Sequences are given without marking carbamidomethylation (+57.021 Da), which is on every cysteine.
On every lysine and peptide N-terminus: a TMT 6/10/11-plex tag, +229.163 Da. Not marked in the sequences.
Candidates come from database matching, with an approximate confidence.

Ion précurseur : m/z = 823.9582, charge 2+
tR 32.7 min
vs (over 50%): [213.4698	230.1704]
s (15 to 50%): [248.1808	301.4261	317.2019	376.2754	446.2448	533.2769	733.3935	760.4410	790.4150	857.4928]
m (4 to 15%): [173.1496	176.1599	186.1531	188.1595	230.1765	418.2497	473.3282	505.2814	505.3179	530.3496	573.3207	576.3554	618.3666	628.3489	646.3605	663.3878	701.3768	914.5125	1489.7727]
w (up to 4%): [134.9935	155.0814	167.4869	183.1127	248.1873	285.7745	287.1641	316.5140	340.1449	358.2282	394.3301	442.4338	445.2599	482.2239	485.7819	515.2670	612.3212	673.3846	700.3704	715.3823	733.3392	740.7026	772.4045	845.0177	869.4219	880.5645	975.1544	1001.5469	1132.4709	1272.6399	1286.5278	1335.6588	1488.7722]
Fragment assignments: 155.08 -> int(GP), 230.17 -> tag ion, 317.20 -> b_1, 376.28 -> y_1, 418.25 -> a_2, 446.24 -> b_2, 482.22 -> int(PPSAE), 505.28 -> a_3, 505.32 -> y_2, 515.27 -> b_3-H2O, 533.28 -> b_3, 576.36 -> y_3, 618.37 -> a_4, 628.35 -> b_4-H2O, 646.36 -> b_4, 663.39 -> y_4, 715.38 -> b_5-H2O, 733.39 -> b_5, 760.44 -> y_5, 772.40 -> b_6-H2O, 790.42 -> b_6, 857.49 -> y_6, 914.51 -> y_7, 1001.55 -> y_8
What it could be:
#1 SESLSGPPSAEK, probability 99%
Modified residues: only the fixed ones
Precursor error: +5.5 ppm
Backbone bonds with an ion: 11 of 11
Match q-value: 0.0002
Source protein: AP-4 complex subunit epsilon-1 (Ap4e1, Q80V94)
Residues: 849-860
Neutral mass: 1645.902 Da

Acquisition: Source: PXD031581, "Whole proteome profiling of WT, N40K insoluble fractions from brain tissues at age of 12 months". The sample analysed here came from Mus musculus. Sample details: run type: fraction series; material: hippocampus; time: 12 months of age; extract: RIPA-insoluble fraction (8 M urea, 2% SDS); tmt mix: wild type and N40K transgenic; fraction: 33. Protease for the digest: trypsin. Fragment spectra were generated by HCD and measured on Q Exactive HF.